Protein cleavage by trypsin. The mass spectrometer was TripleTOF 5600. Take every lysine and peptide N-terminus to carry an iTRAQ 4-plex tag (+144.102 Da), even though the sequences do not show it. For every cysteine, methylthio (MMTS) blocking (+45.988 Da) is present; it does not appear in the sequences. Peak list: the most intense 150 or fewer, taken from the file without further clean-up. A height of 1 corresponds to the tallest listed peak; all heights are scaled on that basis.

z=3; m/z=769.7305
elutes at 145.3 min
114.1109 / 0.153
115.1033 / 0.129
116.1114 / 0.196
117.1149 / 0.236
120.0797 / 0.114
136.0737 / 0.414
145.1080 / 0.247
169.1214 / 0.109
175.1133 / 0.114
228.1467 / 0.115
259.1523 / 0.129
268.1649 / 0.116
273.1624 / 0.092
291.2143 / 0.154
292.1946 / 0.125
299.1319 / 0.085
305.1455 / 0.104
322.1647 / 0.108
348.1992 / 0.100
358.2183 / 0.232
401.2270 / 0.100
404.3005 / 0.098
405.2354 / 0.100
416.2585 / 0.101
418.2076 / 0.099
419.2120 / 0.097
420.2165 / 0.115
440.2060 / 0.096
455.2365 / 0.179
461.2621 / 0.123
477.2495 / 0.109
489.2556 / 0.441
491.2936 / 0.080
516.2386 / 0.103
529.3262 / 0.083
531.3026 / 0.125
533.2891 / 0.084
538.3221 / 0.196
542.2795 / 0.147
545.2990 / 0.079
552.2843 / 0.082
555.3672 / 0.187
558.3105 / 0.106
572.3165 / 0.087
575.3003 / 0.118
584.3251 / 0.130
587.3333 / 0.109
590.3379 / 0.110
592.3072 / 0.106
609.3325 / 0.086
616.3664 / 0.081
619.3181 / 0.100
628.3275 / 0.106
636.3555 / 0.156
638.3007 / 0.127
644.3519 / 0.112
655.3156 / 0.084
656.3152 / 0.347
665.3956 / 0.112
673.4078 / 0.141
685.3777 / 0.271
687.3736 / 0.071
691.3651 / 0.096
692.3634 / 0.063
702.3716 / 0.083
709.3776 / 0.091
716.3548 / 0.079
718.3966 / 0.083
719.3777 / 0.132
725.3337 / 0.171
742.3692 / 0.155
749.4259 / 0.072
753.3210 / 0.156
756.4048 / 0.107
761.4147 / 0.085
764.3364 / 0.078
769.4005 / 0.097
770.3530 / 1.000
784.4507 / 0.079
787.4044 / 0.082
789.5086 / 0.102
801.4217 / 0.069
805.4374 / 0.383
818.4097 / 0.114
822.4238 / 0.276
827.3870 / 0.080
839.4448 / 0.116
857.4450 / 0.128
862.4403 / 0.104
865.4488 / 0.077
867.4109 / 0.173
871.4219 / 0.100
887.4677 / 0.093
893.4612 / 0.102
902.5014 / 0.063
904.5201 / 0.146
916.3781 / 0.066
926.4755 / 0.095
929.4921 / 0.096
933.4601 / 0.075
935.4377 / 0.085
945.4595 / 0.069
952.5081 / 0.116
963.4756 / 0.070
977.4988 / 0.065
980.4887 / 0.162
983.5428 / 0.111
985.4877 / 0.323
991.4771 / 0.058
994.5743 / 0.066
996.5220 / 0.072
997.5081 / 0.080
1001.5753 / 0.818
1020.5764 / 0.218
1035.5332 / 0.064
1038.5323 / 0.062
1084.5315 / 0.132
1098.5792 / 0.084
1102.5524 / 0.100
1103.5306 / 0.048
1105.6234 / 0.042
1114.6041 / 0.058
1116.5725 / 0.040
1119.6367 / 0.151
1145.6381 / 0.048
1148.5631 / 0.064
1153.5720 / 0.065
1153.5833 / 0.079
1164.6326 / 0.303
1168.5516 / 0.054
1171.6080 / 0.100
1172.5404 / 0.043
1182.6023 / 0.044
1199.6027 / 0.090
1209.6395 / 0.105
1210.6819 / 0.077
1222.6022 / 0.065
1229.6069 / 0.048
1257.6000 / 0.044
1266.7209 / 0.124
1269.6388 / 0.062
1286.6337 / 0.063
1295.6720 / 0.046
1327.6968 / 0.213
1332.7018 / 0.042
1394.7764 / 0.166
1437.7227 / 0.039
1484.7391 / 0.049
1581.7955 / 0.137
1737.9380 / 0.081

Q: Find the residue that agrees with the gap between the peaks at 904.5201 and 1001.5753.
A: The residue matching the gap of 97.0552 is proline (P), residue mass 97.0528.

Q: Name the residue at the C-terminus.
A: Residue: arginine (R).

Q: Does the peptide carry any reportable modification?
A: No, there is none to report.

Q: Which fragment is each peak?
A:
- 555.3672: y5+
- 805.4374: y7+ +SY
- 904.5201: y8+ +V
- 1001.5753: y9+ +P
- 1164.6326: y10+ +Y
- 1327.6968: y11+ +Y
- 455.2365: b2+ +FY
- 542.2795: b3+ +S
- 656.3152: b4+ +N
- 867.4109: b6+ +NP
- 980.4887: b7+ +L
- 538.3221: y5-NH3+
- 638.3007: b4-H2O+
- 753.3210: b5-NH3+
- 963.4756: b7-NH3+
- 1484.7391: b11-H2O+
- 268.1649: int. PGI
- 120.0797: immonium F
- 136.0737: immonium Y
- 145.1080: tag ion
- 114.1109: reporter
- 115.1033: reporter
- 116.1114: reporter
- 117.1149: reporter

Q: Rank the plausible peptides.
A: FYSNNPLYYPVSYPGILR
ID confidence: almost certain, 99%
Other possibilities: none close

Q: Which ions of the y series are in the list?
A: y5, y7, y8, y9, y10 and y11.